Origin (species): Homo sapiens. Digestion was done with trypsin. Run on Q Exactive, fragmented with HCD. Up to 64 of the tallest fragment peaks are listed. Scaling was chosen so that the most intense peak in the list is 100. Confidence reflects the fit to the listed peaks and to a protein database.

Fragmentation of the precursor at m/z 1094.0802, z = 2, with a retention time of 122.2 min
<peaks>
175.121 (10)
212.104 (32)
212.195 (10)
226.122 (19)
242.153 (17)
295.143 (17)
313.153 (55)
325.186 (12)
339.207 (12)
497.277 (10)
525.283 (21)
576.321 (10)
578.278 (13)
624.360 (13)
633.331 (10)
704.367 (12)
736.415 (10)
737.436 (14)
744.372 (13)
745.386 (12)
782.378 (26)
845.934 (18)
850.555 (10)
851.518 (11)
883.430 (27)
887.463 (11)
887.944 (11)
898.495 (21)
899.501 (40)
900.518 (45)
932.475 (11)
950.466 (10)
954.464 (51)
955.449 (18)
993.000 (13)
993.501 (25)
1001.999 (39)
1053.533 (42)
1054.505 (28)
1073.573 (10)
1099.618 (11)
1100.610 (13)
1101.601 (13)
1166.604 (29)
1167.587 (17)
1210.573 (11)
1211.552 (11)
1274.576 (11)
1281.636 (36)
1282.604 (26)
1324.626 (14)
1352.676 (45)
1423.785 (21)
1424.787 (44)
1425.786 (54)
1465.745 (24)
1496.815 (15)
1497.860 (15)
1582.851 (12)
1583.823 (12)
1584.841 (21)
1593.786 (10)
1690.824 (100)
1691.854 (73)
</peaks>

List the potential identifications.
IAPNTPQLADIVATGFSVC[Carbamidomethyl]GR
Estimated confidence: 99%
Could also be: none

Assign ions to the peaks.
{"int(PNT)": 313.153, "y(9)+": 954.464, "y(13)+": 1352.676, "y(10)+": 1053.533, "y(19)++": 1001.999, "y(12)+": 1281.636, "y(11)+": 1166.604, "y(8)+": 883.430, "y(7)+": 782.378, "y(19)-NH3++": 993.501, "y(14)+": 1465.745, "y(16)++": 845.934, "int(PNT-H2O)": 295.143, "y(5)+": 578.278, "y(19)-H2O++": 993.000, "b(7)-H2O+": 704.367, "int(PQL)": 339.207, "y(17)-H2O++": 887.463, "y(17)-NH3++": 887.944, "y(15)+": 1593.786, "b(6)-H2O+": 576.321, "b(5)+": 497.277, "y(1)+": 175.121}

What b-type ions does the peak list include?
b5.

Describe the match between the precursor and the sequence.
The theoretical m/z is 1094.0650, which gives an error of +13.9 ppm.

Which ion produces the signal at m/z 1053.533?
m/z 1053.533 is due to y(10)+, that is, the last 10 residues (VATGFSVCGR), charge 1+.

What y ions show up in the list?
y1, y5, y7, y8, y9, y10, y11, y12, y13, y14, y15, y16 and y19.